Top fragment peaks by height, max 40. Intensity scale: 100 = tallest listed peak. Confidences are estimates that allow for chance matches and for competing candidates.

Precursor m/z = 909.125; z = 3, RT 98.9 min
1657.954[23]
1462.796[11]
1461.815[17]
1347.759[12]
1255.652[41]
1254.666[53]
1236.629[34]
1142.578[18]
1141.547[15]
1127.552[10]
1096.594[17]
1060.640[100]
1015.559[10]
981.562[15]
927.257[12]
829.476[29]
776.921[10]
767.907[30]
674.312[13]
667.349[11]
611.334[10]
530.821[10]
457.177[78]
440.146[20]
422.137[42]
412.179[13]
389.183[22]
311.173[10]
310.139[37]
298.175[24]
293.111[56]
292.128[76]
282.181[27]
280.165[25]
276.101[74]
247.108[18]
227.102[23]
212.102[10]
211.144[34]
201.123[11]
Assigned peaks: 310.139 -> y2; 457.177 -> y3; 211.144 -> b2; 282.181 -> b3; 611.334 -> b6; 981.562 -> b9; 1096.594 -> b10; 1254.666 -> b12; 292.128 -> y2-H2O; 293.111 -> y2-NH3; 440.146 -> y3-NH3; 1236.629 -> b12-H2O; 667.349 -> b13-H2O²⁺; 767.907 -> b15-NH3²⁺; 280.165 -> int. PIS-H2O; 298.175 -> int. PIS; 389.183 -> int. IM(ox)Q
Assignment: IPALTDKLEDGTPISLFESGAIM(ox)QY, probability 90%
Elemental formula: C122H193N27O41S | Calculated monoisotopic mass: 2724.3568 Da | Matched intensity: 52% | Bond coverage: 8 of 24 | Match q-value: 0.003 | Source protein: Glutathione S-transferase (SMACR_04477, A0A8S9A1Q6) | Species: Sordaria macrospora | Observed mass: 2724.353 Da | Specificity: one end was not made by the enzyme | Order not fixed by the main ion series: I1-P2, L4-D6, K7-E9, G11-T12, P13-I22, Q24-Y25

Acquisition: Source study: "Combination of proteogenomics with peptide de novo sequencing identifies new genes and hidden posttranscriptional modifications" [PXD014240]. This sample is of Sordaria macrospora origin. Digestion protease: trypsin.